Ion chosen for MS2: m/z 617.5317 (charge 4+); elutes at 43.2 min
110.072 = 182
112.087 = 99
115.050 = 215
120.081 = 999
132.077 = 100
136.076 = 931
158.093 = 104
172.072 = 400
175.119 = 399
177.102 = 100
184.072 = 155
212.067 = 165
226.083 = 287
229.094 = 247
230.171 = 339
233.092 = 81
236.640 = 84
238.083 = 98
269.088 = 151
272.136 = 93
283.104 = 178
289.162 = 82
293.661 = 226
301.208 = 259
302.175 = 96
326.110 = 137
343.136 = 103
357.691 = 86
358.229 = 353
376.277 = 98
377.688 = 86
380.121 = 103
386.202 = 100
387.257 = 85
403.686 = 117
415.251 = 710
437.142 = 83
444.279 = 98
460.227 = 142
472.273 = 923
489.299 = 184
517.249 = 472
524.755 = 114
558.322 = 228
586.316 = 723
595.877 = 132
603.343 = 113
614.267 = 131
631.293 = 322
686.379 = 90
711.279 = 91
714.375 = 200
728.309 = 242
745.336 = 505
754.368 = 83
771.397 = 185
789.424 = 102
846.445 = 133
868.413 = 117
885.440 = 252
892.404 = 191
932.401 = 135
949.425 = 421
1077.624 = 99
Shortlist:
1) [+229.1629]-AGGGNQGNYGGNNQGFNNGGNNR, probability 99%
Chemical formula: C95[13C]4H148N37[15N]O37
Error: +0.2 ppm
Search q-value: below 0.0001
Fragment ions:
| m/z | ion |
|---|---|
| 112.087 | imm(R-17) |
| 115.050 | int GG |
| 120.081 | imm(F) |
| 136.076 | imm(Y) |
| 158.093 | y(1)-17 |
| 172.072 | int GN |
| 175.119 | y(1) |
| 229.094 | int NN |
| 230.171 | whole tag |
| 272.136 | y(2)-17 |
| 289.162 | y(2) |
| 301.208 | b(1) |
| 343.136 | int GGNN |
| 358.229 | b(2) |
| 387.257 | a(3) |
| 415.251 | b(3) |
| 444.279 | a(4) |
| 460.227 | y(4) |
| 472.273 | b(4) |
| 517.249 | y(5) |
| 558.322 | a(5) |
| 586.316 | b(5) |
| 614.267 | y(6)-17 |
| 631.293 | y(6) |
| 686.379 | a(6) |
| 714.375 | b(6) |
| 728.309 | y(7)-17 |
| 745.336 | y(7) |
| 754.368 | b(7)-17 |
| 771.397 | b(7) |
| 868.413 | b(8)-17 |
| 885.440 | b(8) |
| 892.404 | y(8) |
| 932.401 | y(9)-17 |
| 949.425 | y(9) |

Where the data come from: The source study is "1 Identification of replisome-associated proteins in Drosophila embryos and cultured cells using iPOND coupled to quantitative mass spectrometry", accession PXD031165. The specimen is from Drosophila melanogaster. Conditions of this sample: extract: iPOND streptavidin pull-down of EdU-labelled nascent chromatin; multiplexed conditions: EdU pulse and thymidine chase replicates. Digestion of the proteins employed trypsin. Tandem mass spectra were obtained by HCD.